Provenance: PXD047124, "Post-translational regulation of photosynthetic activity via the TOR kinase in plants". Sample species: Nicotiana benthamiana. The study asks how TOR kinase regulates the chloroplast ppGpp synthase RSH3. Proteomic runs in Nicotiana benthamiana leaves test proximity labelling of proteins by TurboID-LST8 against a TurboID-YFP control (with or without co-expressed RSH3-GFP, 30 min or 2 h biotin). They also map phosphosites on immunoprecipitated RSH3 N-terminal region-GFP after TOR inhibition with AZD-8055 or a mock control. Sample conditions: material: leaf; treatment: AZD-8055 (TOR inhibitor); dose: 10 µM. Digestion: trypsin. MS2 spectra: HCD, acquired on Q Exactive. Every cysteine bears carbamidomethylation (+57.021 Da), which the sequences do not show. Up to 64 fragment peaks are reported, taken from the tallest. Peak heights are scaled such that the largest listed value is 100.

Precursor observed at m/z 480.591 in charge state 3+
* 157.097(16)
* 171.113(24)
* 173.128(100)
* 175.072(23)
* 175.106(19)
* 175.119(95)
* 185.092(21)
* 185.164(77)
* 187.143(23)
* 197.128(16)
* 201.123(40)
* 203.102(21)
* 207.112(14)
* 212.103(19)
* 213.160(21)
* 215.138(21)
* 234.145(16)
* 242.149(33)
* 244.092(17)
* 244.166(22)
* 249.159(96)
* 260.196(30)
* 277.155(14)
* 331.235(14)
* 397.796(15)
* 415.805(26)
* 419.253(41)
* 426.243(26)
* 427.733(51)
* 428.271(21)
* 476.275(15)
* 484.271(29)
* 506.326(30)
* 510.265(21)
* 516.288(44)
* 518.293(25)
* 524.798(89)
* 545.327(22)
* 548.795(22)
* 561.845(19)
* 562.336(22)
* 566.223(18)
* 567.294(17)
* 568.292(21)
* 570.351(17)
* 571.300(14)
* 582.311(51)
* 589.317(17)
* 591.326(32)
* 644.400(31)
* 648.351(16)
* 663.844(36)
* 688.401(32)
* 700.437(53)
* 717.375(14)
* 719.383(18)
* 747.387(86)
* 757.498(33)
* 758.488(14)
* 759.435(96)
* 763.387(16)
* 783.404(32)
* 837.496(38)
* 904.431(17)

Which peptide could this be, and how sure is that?
- LYDPNHGALQALK: 99%

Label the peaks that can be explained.
ion	m/z
y2 +LK	260.196
y3 +A	331.235
y7	700.437
y8 +H	837.496
y8^2	419.253
y9^2 +N	476.275
y10^2 +P	524.798
y11^2 +D	582.311
y12^2 +Y	663.844
b2 +LY	277.155
y10-NH3^2	516.288
a2	249.159
internal-GAL	242.149

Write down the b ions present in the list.
b2.